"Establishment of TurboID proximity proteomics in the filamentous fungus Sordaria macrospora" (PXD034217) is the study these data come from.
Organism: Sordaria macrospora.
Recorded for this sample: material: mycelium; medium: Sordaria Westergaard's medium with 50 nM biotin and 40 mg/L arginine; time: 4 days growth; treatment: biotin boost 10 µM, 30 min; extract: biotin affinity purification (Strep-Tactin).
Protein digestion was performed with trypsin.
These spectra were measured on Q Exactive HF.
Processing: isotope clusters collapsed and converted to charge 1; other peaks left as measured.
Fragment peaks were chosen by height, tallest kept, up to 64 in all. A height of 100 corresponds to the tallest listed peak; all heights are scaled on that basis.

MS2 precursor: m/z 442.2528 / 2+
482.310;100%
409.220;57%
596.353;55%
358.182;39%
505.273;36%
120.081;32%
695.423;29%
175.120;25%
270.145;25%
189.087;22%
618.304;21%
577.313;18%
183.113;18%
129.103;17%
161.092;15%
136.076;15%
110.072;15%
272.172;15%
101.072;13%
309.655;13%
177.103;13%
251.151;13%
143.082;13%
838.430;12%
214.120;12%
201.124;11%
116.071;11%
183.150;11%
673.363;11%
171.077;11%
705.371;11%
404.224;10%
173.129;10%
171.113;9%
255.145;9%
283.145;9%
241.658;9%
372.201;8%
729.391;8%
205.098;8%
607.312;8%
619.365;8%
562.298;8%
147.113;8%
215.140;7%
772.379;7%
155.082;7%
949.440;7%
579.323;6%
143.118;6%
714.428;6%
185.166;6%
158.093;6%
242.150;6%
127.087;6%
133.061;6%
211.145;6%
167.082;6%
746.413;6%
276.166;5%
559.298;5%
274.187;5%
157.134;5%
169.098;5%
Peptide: STVNPLPR (99%)
Modifications: none; Intensity explained: 35%; Bond coverage: 5 of 7; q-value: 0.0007; From protein: Serine/threonine-protein phosphatase 2A 56 kDa regulatory subunit (SMACR_02633, A0A8S9A3A6); Protein positions: 593-600; Taxon: Sordaria macrospora; Measured neutral mass: 882.491 Da; Residues whose order the peaks leave open: S1-T2, P5-L6
Fragment annotation:
175.120 y1
272.172 y2
482.310 y4
241.658 y4++
596.353 y5
695.423 y6
189.087 b2
158.093 y1-NH3
255.145 y2-NH3
579.323 y5-NH3
171.077 b2-H2O
270.145 b3-H2O
161.092 a2